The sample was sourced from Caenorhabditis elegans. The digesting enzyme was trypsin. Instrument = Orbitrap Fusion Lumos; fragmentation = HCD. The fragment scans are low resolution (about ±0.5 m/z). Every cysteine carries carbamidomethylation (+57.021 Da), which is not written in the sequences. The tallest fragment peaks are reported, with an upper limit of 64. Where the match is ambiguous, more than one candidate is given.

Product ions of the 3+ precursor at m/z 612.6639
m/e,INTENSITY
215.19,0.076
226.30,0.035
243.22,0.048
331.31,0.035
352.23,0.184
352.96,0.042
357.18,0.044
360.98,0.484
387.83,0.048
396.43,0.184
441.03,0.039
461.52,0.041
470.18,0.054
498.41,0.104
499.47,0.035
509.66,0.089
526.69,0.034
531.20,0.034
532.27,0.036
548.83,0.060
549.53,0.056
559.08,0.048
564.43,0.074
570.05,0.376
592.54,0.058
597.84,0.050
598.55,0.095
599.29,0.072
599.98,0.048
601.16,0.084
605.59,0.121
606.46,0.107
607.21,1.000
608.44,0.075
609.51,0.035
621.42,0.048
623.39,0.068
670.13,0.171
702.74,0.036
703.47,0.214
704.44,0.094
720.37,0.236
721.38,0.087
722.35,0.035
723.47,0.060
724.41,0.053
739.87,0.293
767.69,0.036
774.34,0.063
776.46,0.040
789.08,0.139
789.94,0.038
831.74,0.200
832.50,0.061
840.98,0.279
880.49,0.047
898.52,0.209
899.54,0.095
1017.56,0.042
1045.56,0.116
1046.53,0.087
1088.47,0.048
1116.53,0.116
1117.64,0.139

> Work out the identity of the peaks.
y2 +RR: 331.31
y4 +YE: 623.39
y5 +P: 720.37
y5^2: 360.98
y6^2 +A: 396.43
y9^2 +TGF: 548.83
y10^2 +I: 605.59
y11^2 +E: 670.13
y14^3 +LVR: 570.05
b2 +EL: 243.22
b8: 898.52
b9 +F: 1045.56
b10 +A: 1116.53
b14^2: 831.74
y6-NH3: 774.34
b6-NH3: 723.47
b8-H2O: 880.49
b11-H2O^2: 598.55
a2: 215.19
y8^2 or b4: 498.41
y5 iso1: 721.38
b8 iso1: 899.54
b9 iso1: 1046.53

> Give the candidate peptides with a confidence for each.
1) ELVREITGFAPYERR, probability 99%

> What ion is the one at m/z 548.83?
Identity of m/z 548.83: y9^2 - the last 9 residues (TGFAPYERR), charge 2+.

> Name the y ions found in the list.
y2, y4, y5, y6, y9, y10, y11 and y14.

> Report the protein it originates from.
Large ribosomal subunit protein eL36 (rpl-36, P49181), residues 44 to 58.

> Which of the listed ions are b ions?
b2, b8, b9, b10 and b14.